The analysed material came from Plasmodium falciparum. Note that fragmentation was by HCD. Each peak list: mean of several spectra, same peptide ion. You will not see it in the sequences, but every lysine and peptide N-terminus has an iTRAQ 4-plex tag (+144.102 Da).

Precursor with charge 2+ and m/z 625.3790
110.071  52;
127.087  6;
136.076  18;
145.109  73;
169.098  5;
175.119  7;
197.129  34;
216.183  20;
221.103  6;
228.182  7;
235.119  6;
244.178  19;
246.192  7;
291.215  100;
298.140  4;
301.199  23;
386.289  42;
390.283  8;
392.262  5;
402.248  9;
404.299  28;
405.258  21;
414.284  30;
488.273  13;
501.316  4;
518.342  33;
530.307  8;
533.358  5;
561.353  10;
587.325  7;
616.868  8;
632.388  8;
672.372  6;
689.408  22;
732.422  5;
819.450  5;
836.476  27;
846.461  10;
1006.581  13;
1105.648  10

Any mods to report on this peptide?
No modifications to list.

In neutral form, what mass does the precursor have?
Taking the proton mass 1.00728 off the m/z and then multiplying by 2 gives 1248.743 Da.

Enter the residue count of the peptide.
The peptide has 9 residues.

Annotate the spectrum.
y1 291.215, whole tag 145.109, a3 386.289, y3 518.342, b3 414.284, y2 404.299, y6 836.476, b2 301.199, y5 689.408, a1 216.183, b1 244.178, y8 1006.581, b7 846.461, b4 561.353, prec-NH3²⁺ 616.868, y4 632.388, y6-NH3 819.450, b6 732.422, a4 533.358, y3-NH3 501.316

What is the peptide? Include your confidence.
- VGIFGNNIK - firm

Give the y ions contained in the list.
y1, y2, y3, y4, y5, y6 and y8.